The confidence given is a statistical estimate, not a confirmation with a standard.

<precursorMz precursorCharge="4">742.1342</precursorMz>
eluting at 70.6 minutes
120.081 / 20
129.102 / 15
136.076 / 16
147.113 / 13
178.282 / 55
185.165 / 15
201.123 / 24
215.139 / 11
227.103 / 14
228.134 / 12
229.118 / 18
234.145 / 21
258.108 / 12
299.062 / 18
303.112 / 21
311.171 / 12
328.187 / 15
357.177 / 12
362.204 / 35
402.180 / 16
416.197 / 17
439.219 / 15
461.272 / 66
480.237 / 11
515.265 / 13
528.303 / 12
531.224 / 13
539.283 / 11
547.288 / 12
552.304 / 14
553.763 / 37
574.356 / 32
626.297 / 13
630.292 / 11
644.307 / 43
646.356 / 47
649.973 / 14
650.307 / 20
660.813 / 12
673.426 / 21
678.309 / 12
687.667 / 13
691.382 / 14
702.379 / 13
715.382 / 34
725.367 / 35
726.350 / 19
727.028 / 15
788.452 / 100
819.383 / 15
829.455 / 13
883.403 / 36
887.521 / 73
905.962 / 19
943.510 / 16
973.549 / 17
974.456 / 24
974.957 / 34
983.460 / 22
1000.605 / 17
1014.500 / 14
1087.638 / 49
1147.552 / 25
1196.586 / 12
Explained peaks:
147.113 → y_1 +K
234.145 → y_2 +S
362.204 → y_3 +Q
461.272 → y_4 +V
574.356 → y_5 +L
673.426 → y_6 +V
788.452 → y_7 +D
887.521 → y_8 +V
1000.605 → y_9 +L
1087.638 → y_10 +S
547.288 → b_5
646.356 → b_6 +V
553.763 → b_10^2
660.813 → b_12^2 +VD
883.403 → b_16^2
983.460 → b_18^2 +LS
1196.586 → b_22^2
480.237 → b_9-H2O^2
974.456 → b_18-H2O^2
129.102 → a_2
201.123 → internal-LS
228.134 → internal-VQ
229.118 → internal-EV
258.108 → internal-QE
328.187 → internal-LVD
120.081 → Imm-F
974.957 → b_18-H2O^2 M+1
Interpretation: VGFKDVPSM(ox)EVDSTQELSLVDVLVQSK
Certainty: 99%
Mods: oxidation on M9
Elemental formula: C129H213N31O46S
Calculated monoisotopic mass: 2964.5002 Da
Share of listed intensity explained: 54%
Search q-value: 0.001
Source protein: Tyrosine--tRNA ligase 1 (tyrS1, P22326)
Protein positions: 339-365
Species: Bacillus subtilis
Neutral mass: 2964.508 Da

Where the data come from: The sample originates from Bacillus subtilis subsp. subtilis str. 168. Recorded for this sample: strain: 168; material: cells, soluble proteome; treatment: in-cell crosslinking with DSSO; extract: crosslinked peptides enriched by cation exchange and size exclusion chromatography. The proteins were cleaved with trypsin. Spectra from Orbitrap Fusion Lumos.